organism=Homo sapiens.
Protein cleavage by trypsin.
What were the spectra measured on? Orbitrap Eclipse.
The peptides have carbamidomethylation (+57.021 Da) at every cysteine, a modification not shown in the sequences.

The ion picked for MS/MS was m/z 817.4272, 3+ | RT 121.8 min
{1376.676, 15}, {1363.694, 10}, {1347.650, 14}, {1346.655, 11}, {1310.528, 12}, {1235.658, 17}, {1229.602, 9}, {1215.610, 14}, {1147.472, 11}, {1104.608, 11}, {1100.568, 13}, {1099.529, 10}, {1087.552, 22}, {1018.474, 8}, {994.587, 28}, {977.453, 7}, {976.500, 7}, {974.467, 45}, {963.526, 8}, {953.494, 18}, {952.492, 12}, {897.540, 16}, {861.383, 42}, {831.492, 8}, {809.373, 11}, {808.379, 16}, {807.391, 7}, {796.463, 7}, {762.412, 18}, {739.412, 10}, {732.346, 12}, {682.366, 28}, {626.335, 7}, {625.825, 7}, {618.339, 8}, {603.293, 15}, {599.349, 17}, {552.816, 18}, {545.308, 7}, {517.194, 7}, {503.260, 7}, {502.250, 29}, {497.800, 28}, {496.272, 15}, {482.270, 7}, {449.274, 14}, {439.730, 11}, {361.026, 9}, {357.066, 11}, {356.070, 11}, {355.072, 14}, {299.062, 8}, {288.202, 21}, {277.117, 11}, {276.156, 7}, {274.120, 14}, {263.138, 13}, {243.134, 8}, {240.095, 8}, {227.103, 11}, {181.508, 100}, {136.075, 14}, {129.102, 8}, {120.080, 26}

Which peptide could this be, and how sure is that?
ICKPLHELIMQLLEETPEEK
Confidence: very high

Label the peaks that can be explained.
[(129.102, "y1-18"), (274.120, "b2"), (276.156, "y2"), (439.730, "b7(2+)"), (496.272, "b8(2+)"), (502.250, "y4"), (552.816, "b9(2+)"), (603.293, "y5"), (618.339, "b10(2+)"), (682.366, "b11(2+)"), (732.346, "y6"), (861.383, "y7"), (974.467, "y8"), (976.500, "y16(2+)"), (1087.552, "y9"), (1104.608, "b9"), (1215.610, "y10"), (1235.658, "b10"), (1346.655, "y11"), (1347.650, "y11 isotope")]